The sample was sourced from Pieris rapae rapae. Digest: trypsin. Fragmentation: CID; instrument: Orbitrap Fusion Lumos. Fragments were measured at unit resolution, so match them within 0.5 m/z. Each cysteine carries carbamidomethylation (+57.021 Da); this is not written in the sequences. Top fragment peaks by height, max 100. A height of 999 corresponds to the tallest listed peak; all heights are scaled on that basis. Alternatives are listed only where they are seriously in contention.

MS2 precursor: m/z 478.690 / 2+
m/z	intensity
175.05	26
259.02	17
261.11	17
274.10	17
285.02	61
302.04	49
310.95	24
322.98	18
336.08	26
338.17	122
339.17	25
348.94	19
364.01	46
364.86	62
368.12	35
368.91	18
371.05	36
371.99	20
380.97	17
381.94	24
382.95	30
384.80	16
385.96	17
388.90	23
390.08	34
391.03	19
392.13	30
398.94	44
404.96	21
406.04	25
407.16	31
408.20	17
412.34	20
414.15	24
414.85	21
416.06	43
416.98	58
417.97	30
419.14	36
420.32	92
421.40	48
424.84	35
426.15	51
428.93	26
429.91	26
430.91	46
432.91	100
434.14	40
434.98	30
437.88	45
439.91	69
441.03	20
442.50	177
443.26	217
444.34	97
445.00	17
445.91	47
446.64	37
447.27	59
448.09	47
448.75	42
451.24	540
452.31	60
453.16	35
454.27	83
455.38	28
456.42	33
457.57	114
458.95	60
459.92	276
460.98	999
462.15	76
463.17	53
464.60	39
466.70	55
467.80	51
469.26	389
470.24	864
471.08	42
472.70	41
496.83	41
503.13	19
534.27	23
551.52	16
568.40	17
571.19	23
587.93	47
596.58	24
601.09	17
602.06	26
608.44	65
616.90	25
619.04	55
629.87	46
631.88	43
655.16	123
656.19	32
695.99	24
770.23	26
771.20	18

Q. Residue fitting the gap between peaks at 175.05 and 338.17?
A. The distance between the peaks is 163.12, which fits the residue mass of tyrosine (Y), 163.06.

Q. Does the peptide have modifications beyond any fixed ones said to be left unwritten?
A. No modifications to list.

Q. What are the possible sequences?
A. WDSDDYR
Confidence: 95%
Lower-ranked matches: nothing close

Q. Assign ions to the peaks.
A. 175.05 is y1 | 338.17 is y2 | 655.16 is y5 | 770.23 is y6 | 302.04 is b2 | 619.04 is b5 | 371.05 is b3-H2O | 469.26 is p-H2O^2 | 656.19 is y5+i

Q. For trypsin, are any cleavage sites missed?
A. No, none.

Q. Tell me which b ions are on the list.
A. b2 and b5.